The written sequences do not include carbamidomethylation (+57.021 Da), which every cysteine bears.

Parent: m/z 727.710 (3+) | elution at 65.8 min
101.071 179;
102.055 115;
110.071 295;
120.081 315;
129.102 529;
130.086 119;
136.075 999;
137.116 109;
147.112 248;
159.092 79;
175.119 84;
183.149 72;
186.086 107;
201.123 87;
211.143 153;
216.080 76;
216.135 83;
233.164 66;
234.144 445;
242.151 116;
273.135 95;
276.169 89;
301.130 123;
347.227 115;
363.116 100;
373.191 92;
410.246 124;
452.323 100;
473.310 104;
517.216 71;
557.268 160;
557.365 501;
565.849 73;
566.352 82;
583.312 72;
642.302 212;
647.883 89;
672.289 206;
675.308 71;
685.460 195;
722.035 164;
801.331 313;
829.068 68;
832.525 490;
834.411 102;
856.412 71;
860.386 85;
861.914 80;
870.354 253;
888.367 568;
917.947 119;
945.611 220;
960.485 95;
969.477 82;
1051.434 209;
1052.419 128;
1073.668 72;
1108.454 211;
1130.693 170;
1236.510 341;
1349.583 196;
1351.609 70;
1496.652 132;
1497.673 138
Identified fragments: imm Q 101.071, imm E 102.055, imm F 120.081, y1-H2O 129.102, y1-NH3 130.086, imm Y 136.075, y1 147.112, int. PI-CO 183.149, int. GQ 186.086, int. IS 201.123, int. PI 211.143, y2-H2O 216.135, y2 234.144, int. QI 242.151, int. FK 276.169, y3 347.227, int. KPII 452.323, y8^2+ 473.310, b9-H2O^2+ 517.216, b5 557.268, y5 557.365, y10^2+ 565.849, y10^2+ isotope 566.352, b6 672.289, b12^2+ 675.308, y6 685.460, precursor-NH3^3+ 722.035, b7 801.331, y7 832.525, b8-H2O 870.354, b8 888.367, b16^2+ 917.947, y8 945.611, b9 1051.434, y9 1073.668, b10 1108.454, y10 1130.693, b11 1236.510, b12 1349.583, b13 1496.652
Best candidate: RDGIDDESYGQIFKPIISK - firm, 99%
Chemical formula: C97H153N25O32; Calculated mass: 2180.1113 Da; Explained intensity: 78%; From protein: Histone deacetylase 2 (HDAC2, Q92769); Location: 230-248; Observed mass: 2180.108 Da; Residues whose order the peaks leave open: R1-D5, P15-I16

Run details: The biological material was derived from Homo sapiens. Sample conditions: extract: whole proteome; method: triplex SILAC (light/medium/heavy), basic reversed-phase fractionation, Q Exactive; silac mix: light lenalidomide 1 uM, medium lenalidomide 10 uM, heavy DMSO; fraction: 12. Fragmentation technique: HCD.